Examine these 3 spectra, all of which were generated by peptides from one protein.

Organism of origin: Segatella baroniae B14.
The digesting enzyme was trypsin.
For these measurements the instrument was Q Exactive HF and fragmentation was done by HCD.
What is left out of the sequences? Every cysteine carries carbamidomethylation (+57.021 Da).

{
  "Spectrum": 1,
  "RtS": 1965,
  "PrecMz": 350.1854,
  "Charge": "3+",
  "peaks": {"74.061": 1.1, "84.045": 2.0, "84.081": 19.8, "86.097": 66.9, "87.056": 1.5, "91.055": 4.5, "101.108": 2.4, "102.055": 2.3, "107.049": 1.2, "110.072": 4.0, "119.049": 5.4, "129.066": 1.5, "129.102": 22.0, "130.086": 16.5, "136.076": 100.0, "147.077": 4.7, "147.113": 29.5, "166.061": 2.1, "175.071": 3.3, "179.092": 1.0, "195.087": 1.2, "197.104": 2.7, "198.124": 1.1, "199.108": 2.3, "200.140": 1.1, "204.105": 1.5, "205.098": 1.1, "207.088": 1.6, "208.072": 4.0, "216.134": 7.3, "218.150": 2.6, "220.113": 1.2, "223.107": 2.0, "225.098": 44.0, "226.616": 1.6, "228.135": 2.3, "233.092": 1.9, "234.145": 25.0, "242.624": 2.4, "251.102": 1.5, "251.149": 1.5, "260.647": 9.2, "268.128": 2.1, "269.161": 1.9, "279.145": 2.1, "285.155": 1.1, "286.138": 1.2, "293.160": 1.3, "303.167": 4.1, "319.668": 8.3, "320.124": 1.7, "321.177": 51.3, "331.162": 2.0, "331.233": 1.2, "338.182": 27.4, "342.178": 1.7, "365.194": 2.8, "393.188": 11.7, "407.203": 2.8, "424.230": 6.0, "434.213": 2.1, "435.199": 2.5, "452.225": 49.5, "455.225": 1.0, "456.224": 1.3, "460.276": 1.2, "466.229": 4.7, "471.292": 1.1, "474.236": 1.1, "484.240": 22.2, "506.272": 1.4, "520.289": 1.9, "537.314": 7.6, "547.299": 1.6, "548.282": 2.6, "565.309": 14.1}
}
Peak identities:
147.113	y1 +K
74.061	y1++
234.145	y2 +S
321.177	y3 +S
484.240	y4 +Y
242.624	y4++
225.098	b2 +SH
338.182	b3 +I
452.225	b4 +N
226.616	b4++
565.309	b5 +I
129.102	y1-H2O
130.086	y1-NH3
216.134	y2-H2O
303.167	y3-H2O
466.229	y4-H2O
207.088	b2-H2O
434.213	b4-H2O
435.199	b4-NH3
547.299	b5-H2O
548.282	b5-NH3
197.104	a2
424.230	a4
537.314	a5
147.077	internal-SS-CO
175.071	internal-SS
200.140	internal-IN-CO
223.107	internal-YS-CO
228.135	internal-IN
233.092	internal-YS-H2O
251.102	internal-YS
251.149	internal-HI
365.194	internal-HIN
84.081	immonium K-NH3
86.097	immonium L/I
87.056	immonium N
101.108	immonium K
110.072	immonium H
136.076	immonium Y
Peptide: SHINIYSSK
Reliability: high
Competing matches: none found

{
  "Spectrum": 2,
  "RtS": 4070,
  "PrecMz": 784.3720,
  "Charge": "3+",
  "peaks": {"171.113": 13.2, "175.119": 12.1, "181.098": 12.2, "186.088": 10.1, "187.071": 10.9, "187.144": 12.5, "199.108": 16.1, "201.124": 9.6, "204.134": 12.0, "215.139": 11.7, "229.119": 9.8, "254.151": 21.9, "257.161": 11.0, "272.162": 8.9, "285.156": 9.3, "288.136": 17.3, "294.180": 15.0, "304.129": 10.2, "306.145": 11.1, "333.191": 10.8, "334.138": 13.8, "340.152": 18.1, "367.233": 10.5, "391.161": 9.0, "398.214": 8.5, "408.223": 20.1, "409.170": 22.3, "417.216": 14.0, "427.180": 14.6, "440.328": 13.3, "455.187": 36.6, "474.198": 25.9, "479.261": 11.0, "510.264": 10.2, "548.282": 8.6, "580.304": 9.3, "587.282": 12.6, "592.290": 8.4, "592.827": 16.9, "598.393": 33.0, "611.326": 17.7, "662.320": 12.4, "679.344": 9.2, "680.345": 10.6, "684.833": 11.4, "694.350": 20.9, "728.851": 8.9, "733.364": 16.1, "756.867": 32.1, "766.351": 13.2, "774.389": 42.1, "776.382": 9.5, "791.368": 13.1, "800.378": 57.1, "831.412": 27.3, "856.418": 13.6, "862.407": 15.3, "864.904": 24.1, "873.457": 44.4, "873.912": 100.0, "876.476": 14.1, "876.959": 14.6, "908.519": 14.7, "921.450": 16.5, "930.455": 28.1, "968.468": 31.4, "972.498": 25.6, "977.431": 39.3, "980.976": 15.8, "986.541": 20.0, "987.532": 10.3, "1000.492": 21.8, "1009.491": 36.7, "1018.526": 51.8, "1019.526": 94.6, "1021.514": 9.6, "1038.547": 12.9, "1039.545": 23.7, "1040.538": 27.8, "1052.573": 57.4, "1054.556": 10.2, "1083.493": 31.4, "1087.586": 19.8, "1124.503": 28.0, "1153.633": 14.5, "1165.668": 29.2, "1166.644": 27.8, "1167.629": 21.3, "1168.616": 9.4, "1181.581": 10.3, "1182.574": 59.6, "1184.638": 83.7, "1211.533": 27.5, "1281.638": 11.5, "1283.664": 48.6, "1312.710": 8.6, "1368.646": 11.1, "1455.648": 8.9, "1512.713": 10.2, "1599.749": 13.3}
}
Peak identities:
204.134	y2 +GK
408.223	y4 +GF
479.261	y5 +A
580.304	y6 +T
694.350	y7 +N
831.412	y8 +H
968.468	y9 +H
1083.493	y10 +D
1182.574	y11 +V
1281.638	y12 +V
1368.646	y13 +S
684.833	y13++
1512.713	y15 +GS
756.867	y15++
1599.749	y16 +S
800.378	y16++
873.912	y17++ +F
930.455	y18++ +I
980.976	y19++ +T
1009.491	y20++ +G
187.071	b2 +DA
334.138	b3 +F
391.161	b4 +G
333.191	y3-H2O
791.368	y16-H2O++
864.904	y17-H2O++
921.450	y18-H2O++
1000.492	y20-H2O++
474.198	b5-H2O
587.282	b6-H2O
306.145	a3
254.151	internal-GTI-H2O
272.162	internal-GTI
Peptide: DAFGTIFSGSSVVDHHNTAGFGK
Reliability: high
Competing matches: none found

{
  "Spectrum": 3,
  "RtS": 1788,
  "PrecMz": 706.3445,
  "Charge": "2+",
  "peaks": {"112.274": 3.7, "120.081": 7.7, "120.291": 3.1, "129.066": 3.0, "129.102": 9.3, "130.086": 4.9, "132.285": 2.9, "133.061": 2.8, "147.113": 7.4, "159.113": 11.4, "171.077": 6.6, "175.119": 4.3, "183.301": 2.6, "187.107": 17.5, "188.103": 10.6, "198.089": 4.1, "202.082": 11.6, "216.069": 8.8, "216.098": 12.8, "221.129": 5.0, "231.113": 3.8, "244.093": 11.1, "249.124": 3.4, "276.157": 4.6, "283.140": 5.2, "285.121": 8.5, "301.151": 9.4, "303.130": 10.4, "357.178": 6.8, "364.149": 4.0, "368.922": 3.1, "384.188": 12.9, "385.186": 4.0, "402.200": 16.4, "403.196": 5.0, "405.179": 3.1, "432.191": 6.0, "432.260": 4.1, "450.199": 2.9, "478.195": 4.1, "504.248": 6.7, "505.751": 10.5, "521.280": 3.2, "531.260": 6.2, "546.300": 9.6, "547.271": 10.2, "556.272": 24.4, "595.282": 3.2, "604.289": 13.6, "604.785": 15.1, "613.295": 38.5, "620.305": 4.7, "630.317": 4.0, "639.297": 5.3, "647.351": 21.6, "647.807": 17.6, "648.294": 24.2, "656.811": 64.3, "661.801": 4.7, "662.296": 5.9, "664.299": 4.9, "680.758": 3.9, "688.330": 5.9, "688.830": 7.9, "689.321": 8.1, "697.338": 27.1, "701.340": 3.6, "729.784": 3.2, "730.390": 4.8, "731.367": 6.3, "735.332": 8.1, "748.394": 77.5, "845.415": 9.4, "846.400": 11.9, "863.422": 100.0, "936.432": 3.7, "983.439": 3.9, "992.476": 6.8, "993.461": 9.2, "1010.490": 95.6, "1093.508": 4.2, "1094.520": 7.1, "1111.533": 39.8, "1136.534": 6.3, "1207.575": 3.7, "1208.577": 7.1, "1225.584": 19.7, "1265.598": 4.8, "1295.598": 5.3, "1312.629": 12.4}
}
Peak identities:
147.113	y1 +K
276.157	y2 +E
432.260	y3 +R
546.300	y4 +N
647.351	y5 +T
748.394	y6 +T
863.422	y7 +D
1010.490	y8 +F
505.751	y8++
1111.533	y9 +T
556.272	y9++
1225.584	y10 +N
613.295	y10++
1312.629	y11 +S
656.811	y11++
187.107	b2 +VS
301.151	b3 +N
402.200	b4 +T
664.299	b6 +FD
1136.534	b10
129.102	y1-H2O
130.086	y1-NH3
630.317	y5-NH3
730.390	y6-H2O
731.367	y6-NH3
845.415	y7-H2O
846.400	y7-NH3
992.476	y8-H2O
993.461	y8-NH3
1094.520	y9-NH3
547.271	y9-H2O++
1207.575	y10-H2O
604.289	y10-H2O++
604.785	y10-NH3++
1295.598	y11-NH3
647.807	y11-H2O++
648.294	y11-NH3++
283.140	b3-H2O
384.188	b4-H2O
531.260	b5-H2O
159.113	a2
697.338	prec-H2O++
188.103	internal-NT-CO
198.089	internal-NT-H2O
202.082	internal-SN
216.098	internal-NT
221.129	internal-TF-CO
231.113	internal-TF-H2O
249.124	internal-TF
285.121	internal-SNT-H2O
303.130	internal-SNT
364.149	internal-TFD
450.199	internal-SNTF
478.195	internal-NTFD
120.081	immonium F
Peptide: VSNTFDTTNREK
Reliability: high
Competing matches: none found

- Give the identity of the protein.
  Fructan beta-(2,6)-fructosidase (sacC, D8DUL1).

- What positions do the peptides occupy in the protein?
  VSNTFDTTNREK (135-146), DAFGTIFSGSSVVDHHNTAGFGK (212-234), SHINIYSSK (300-308).

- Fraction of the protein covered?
  Residue count: 44 covered of 578 total (8%).